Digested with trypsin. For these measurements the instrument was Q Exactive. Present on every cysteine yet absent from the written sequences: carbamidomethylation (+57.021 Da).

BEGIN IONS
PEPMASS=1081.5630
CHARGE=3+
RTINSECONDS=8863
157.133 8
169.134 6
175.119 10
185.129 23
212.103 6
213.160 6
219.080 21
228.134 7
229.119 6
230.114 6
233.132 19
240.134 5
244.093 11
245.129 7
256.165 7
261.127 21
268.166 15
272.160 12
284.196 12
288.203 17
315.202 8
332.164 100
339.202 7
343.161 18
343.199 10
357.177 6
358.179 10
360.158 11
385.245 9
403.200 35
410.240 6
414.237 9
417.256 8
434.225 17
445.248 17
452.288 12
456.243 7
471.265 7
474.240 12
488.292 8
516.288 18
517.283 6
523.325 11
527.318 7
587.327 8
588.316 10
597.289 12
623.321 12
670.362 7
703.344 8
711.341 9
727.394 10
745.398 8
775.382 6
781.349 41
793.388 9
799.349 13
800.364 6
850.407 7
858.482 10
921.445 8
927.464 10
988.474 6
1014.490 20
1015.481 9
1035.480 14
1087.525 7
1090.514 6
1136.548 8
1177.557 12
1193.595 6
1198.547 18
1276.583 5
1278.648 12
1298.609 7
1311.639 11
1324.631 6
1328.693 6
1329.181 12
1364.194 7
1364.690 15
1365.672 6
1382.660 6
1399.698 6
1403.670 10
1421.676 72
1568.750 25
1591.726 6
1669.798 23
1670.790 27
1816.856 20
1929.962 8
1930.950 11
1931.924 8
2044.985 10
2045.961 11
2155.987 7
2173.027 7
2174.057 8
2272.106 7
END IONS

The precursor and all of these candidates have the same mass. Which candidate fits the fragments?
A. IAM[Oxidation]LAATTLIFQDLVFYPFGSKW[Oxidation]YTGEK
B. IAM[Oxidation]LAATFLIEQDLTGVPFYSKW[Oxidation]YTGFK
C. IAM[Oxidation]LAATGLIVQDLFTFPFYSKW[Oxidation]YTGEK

It is C, IAM[Oxidation]LAATGLIVQDLFTFPFYSKW[Oxidation]YTGEK. Matching b and y ions: 13 for A, 8 for B and 27 for C.

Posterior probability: 90%
Assignments:
- 157.133: a2
- 185.129: b2
- 212.103: int(ATG-H2O)
- 213.160: int(IV)
- 219.080: int(AM[Oxidation])
- 228.134: int(VQ)
- 229.119: int(DL)
- 230.114: int(ATG)
- 233.132: int(M[Oxidation]L-CO)
- 244.093: int(QD)
- 245.129: int(FP)
- 256.165: int(LAA)
- 261.127: int(M[Oxidation]L)
- 268.166: b3-CH4SO
- 272.160: int(TGL)
- 284.196: int(GLI)
- 332.164: b3
- 343.161: int(VQD)
- 343.199: int(ATGL)
- 357.177: int(QDL)
- 385.245: int(TGLI)
- 403.200: int(AM[Oxidation]LA)
- 417.256: a4
- 434.225: y4
- 445.248: b4
- 452.288: b5-CH4SO
- 488.292: a5
- 516.288: b5
- 523.325: b6-CH4SO
- 587.327: b6
- 597.289: y5
- 623.321: int(PFYSK)
- 670.362: b7-H2O
- 711.341: y11++
- 727.394: b8-H2O
- 745.398: b8
- 781.349: y6-H2O
- 799.349: y6
- 858.482: b9
- 927.464: y7
- 1014.490: y8
- 1136.548: y18++
- 1177.557: y9
- 1324.631: y10
- 1328.693: y22++
- 1364.194: y23++
- 1364.690: y23++ isotope
- 1399.698: y24++
- 1403.670: y11-H2O
- 1421.676: y11
- 1568.750: y12
- 1669.798: y13
- 1670.790: y13 isotope
- 1816.856: y14
- 1929.962: y15
- 1930.950: y15 isotope
- 2044.985: y16
- 2155.987: y17-NH3
- 2173.027: y17
- 2272.106: y18